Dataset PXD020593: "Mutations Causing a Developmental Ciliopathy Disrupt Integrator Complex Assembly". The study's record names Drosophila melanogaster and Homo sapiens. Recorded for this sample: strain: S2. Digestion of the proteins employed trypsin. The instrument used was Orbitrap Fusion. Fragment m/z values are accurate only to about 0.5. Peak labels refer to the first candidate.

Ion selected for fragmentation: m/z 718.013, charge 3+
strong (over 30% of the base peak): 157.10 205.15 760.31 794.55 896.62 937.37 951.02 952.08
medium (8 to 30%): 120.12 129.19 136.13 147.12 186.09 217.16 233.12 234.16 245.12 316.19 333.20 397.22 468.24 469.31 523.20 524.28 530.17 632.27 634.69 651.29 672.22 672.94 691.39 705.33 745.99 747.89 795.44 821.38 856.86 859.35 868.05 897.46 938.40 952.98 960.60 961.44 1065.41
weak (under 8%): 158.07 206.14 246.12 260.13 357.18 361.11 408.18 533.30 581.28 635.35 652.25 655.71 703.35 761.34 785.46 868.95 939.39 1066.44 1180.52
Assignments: 147.12: y1 | 234.16: y2 | 397.22: y3 | 468.24: y4 | 581.28: y5 | 937.37: y8 | 1065.41: y9 | 533.30: y9(2+) | 1180.52: y10 | 672.22: y11(2+) | 745.99: y12(2+) | 794.55: y13(2+) | 530.17: y13(3+) | 868.05: y14(2+) | 896.62: y15(2+) | 233.12: b2 | 361.11: b3 | 129.19: y1-18 | 217.16: y2-17 | 691.39: y6-18 | 785.46: y13-18(2+) | 951.02: b16-18(2+) | 205.15: a2 | 333.20: a3 | 120.12: imm F | 136.13: imm Y | 938.40: y8 13C | 1066.44: y9 13C
Shortlist:
* TMQGFPFYDKPMQIAYSK: 99%
Mods: none; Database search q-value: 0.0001; Protein match: U1 small nuclear ribonucleoprotein A (snf, P43332); Observed mass: 2151.017 Da